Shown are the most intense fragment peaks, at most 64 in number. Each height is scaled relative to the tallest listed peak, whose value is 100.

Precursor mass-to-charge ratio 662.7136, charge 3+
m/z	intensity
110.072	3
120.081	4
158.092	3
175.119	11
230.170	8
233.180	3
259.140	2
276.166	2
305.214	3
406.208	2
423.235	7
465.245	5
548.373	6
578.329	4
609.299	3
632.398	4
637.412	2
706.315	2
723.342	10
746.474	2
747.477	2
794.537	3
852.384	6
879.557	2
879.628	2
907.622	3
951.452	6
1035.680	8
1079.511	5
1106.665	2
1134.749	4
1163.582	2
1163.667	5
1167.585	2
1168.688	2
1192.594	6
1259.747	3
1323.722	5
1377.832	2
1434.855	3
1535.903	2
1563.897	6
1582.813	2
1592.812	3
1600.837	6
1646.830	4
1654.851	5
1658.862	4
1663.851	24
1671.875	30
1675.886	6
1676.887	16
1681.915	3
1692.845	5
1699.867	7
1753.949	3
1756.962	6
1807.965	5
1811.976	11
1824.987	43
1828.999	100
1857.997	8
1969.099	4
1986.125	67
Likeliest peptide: [TMTpro]-GK[TMTpro]LQVENGEFTR (very strong, 99%)
PTMs: a TMTpro tag on the N-terminus and a TMTpro tag on K2
Elemental formula: C75[13C]14H146N20[15N]4O26
Precursor mass error: -0.1 ppm
Matched intensity: 33%
Bond coverage: 10 of 11
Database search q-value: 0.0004
From protein: Myosin heavy chain, cardiac muscle isoform isoform X3 (LOC103050634, A0A9F2QWV4)
Protein positions: 1368-1379
Taxon: Python bivittatus
Measured neutral mass: 1985.119 Da
Residues whose order the peaks leave open: G1-K2
Identified fragments: imm F = 120.081, y_1-NH3 = 158.092, y_1 = 175.119, y_2-NH3 = 259.140, y_2 = 276.166, cleaved tag = 305.214, y_3-NH3 = 406.208, y_3 = 423.235, y_5 = 609.299, b_6++ = 632.398, y_6-NH3 = 706.315, y_6 = 723.342, b_2 = 794.537, y_7 = 852.384, a_3 = 879.628, b_3 = 907.622, y_8 = 951.452, b_4 = 1035.680, y_9 = 1079.511, b_5 = 1134.749, y_10 = 1192.594, b_7 = 1377.832, b_8 = 1434.855, a_9 = 1535.903, b_9 = 1563.897, parent = 1986.125

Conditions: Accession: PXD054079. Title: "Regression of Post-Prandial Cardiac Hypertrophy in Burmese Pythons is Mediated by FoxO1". Taxonomy: Python bivittatus. Protease used: trypsin. Mass spectrometer: Q Exactive HF-X. The peak lists were processed by MaxQuant, which moves fragments of known charge to their 1+ m/z.